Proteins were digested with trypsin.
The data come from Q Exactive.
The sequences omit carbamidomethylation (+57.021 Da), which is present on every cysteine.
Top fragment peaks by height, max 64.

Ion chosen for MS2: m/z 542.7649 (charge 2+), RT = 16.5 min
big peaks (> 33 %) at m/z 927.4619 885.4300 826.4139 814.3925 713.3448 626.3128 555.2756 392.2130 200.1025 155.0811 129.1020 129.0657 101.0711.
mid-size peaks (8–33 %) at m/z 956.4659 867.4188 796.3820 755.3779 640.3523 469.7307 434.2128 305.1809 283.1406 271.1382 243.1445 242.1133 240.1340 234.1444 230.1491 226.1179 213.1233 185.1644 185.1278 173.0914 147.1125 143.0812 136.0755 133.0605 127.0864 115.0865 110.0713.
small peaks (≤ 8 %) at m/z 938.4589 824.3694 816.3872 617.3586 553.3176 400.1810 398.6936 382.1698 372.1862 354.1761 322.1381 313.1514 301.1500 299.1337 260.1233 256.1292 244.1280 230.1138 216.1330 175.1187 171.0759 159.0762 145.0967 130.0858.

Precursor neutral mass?
From (m/z − 1.00728) × 2 we get 1083.515 Da.

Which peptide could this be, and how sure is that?
GAAATSAYSASK
Conf.: 99%

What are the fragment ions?
mz,ion
147.1125,y1
234.1444,y2
305.1809,y3
392.2130,y4
555.2756,y5
626.3128,y6
713.3448,y7
814.3925,y8
885.4300,y9
956.4659,y10
129.0657,b2
200.1025,b3
271.1382,b4
372.1862,b5
129.1020,y1-H2O
130.0858,y1-NH3
216.1330,y2-H2O
796.3820,y8-H2O
398.6936,y8-H2O^2+
867.4188,y9-H2O
434.2128,y9-H2O^2+
938.4589,y10-H2O
469.7307,y10-H2O^2+
354.1761,b5-H2O
101.0711,a2
243.1445,a4
115.0865,AA-CO internal
143.0812,AA internal
145.0967,AT-CO internal
155.0811,AT-H2O internal
159.0762,SA internal
173.0914,AT internal
226.1179,AAT-H2O internal
242.1133,ATS-H2O internal
244.1280,AAT internal
260.1233,ATS internal
322.1381,SAY internal
136.0755,imm Y

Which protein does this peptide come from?
3-ketoacyl-ACP reductase (PV946_00110, A0AAP3YB91), residues 148 to 159; number of other genes with the same peptide: 1.